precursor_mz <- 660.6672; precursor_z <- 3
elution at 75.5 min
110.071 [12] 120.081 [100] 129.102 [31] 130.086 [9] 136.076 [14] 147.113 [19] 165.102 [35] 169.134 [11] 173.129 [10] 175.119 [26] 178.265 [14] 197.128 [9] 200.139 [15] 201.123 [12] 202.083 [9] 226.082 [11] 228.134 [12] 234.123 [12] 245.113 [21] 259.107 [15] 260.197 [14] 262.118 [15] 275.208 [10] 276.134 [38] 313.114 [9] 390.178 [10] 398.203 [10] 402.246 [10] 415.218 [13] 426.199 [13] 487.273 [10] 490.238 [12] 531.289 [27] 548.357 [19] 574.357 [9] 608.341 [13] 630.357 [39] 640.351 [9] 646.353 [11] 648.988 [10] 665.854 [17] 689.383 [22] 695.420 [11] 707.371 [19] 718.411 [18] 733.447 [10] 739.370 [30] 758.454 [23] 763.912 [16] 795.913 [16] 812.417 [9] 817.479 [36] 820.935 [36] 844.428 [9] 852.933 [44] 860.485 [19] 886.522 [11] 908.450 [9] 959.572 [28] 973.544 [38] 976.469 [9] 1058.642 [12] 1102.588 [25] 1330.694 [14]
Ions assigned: 175.12 -> y1 +R, 402.25 -> y3 +NI, 531.29 -> y4 +E, 630.36 -> y5 +V, 758.45 -> y6 +K, 973.54 -> y8 +SQ, 487.27 -> y8^2, 1102.59 -> y9 +E, 608.34 -> y10^2 +L, 1330.69 -> y11 +D, 665.85 -> y11^2, 739.37 -> y12^2 +M[Oxidation], 795.91 -> y13^2 +L, 852.93 -> y14^2 +N, 276.13 -> b2 +FQ, 390.18 -> b3 +N, 707.37 -> y12-CH4SO^2, 763.91 -> y13-CH4SO^2, 820.94 -> y14-CH4SO^2, 844.43 -> y14-NH3^2, 908.45 -> y15-NH3^2, 259.11 -> b2-NH3, 200.14 -> int(NL-CO), 228.13 -> int(NL), 120.08 -> Imm-F
Top hit: FQNLM[Oxidation]DLESQKVENIR
Chance of being right: 0.99
Competing matches: none close
Mods: oxidation on M5 | Elemental formula: C84H138N24O29S | Monoisotopic mass: 1978.9782 Da | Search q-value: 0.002 | Protein match: Shugoshin (SGO1, Q08490) | Residues: 29-44 | Specificity: one end was not made by the enzyme | Residues whose order the peaks leave open: F1-Q2, S9-Q10, N14-I15

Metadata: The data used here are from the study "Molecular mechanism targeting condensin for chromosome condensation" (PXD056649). Organism of origin: Saccharomyces cerevisiae. Proteins were digested with trypsin. Data were collected on Orbitrap Fusion Lumos.